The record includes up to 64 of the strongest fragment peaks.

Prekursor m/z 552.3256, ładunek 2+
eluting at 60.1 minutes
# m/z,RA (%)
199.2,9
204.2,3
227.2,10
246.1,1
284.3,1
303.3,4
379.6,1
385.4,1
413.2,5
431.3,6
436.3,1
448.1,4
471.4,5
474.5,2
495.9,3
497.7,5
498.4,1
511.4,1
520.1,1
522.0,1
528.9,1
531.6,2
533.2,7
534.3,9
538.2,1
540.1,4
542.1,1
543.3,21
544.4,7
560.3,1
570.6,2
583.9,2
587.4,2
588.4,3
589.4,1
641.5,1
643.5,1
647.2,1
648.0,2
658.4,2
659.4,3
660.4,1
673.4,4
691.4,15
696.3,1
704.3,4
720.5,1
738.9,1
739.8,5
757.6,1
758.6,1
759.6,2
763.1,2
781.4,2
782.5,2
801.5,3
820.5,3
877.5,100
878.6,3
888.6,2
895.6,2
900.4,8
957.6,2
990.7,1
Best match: LIGEFIQVGK (confidence 99%)
Chemical formula: C52H86N12O14
Monoisotopic mass: 1102.6386 Da
Share of listed intensity explained: 62%
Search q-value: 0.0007
Source protein: Thiol peroxidase (tpx, A0A0P0FKD8)
Protein positions: 13-22
Species: Bacteroides thetaiotaomicron
Neutral mass: 1102.637 Da
Order taken from the database: F5-I6, G9-K10
Peak labels:
204.2 → y2 +GK
303.3 → y3 +V
431.3 → y4 +Q
691.4 → y6 +FI
820.5 → y7 +E
877.5 → y8 +G
495.9 → y9^2 +I
227.2 → b2 +LI
673.4 → b6
801.5 → b7 +Q
900.4 → b8 +V
199.2 → a2
543.3 → precursor-H2O^2
878.6 → y8 iso1

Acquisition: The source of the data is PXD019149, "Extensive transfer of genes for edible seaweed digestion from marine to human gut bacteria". Sample from Bacteroides thetaiotaomicron. Conditions of this sample: strain: 3731. Proteins were subjected to digestion with trypsin. Measured on LTQ Orbitrap Classic (CID). Fragment tolerance: 0.5 m/z.